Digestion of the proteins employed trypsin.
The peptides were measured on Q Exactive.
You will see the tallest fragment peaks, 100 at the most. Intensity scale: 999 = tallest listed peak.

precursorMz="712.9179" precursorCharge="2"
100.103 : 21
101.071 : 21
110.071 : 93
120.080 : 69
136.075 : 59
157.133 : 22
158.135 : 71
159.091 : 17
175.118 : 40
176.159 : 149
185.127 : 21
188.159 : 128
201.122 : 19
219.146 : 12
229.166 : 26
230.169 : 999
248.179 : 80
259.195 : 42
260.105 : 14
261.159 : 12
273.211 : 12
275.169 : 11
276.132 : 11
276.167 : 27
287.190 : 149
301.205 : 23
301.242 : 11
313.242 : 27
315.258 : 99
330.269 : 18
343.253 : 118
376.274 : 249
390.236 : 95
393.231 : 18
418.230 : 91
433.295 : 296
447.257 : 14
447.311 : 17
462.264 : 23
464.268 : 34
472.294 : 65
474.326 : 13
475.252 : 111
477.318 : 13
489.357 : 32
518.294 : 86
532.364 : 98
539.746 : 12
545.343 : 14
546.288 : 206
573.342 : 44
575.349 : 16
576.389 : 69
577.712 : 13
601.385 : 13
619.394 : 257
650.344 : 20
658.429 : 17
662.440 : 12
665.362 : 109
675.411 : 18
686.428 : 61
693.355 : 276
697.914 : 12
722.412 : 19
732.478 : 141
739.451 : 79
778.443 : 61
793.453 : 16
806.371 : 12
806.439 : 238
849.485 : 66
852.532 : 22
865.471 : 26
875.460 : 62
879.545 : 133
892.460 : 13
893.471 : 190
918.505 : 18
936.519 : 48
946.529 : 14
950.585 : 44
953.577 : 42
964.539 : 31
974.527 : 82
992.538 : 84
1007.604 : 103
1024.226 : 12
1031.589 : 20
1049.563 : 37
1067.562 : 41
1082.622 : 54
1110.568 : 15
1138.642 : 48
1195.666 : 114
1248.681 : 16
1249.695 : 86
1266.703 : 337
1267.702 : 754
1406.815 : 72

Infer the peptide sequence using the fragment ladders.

The precursor m/z of 712.9179 at charge 2+ translates to a neutral mass of 1423.821 Da.

y ladder, starting at 19.018 for water plus a proton, read from the C-terminus:
y1 376.274: +357.256 = K(+229.16)
y2 433.295: +57.021 = G
y3 532.364: +99.069 = V
y4 619.394: +87.030 = S
y5 732.478: +113.084 = L/I
y6 879.545: +147.067 = F
y7 950.585: +71.040 = A
y8 1007.604: +57.019 = G
y9 1138.642: +131.038 = M
From the final y ion to the full peptide (MH+): 286.19 = G with the terminal +229.16

b ions: N-terminus first, starting mass one proton (1.007):
b1 287.190: +286.183 = G with the terminal +229.16
b2 418.230: +131.040 = M
b3 475.252: +57.022 = G
b4 546.288: +71.036 = A
b5 693.355: +147.067 = F
b6 806.439: +113.084 = L/I
b7 893.471: +87.032 = S
b8 992.538: +99.067 = V
b9 1049.563: +57.025 = G
Final b -> MH+ less water: 357.25 = K(+229.16)

The peptide comes out as [+229.1629]-GMGAFLSVGK[+229.1629], calculated mass 1423.826 Da. Note that the steps do not separate L from I.

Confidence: very high, 99%
Identified fragments:
ion	m/z
imm(F)	120.080
tag ion	230.169
a1	259.195
int. MGA	260.105
int. GAF	276.132
b1	287.190
y1	376.274
a2	390.236
b2	418.230
y2	433.295
a3	447.257
b3	475.252
a4	518.294
y3	532.364
b4	546.288
y4-H2O	601.385
y4	619.394
a5	665.362
b5	693.355
y5	732.478
a6	778.443
b6	806.439
a7	865.471
b7-H2O	875.460
y6	879.545
b7	893.471
y7	950.585
a8	964.539
b8-H2O	974.527
b8	992.538
y8	1007.604
b9	1049.563
y9	1138.642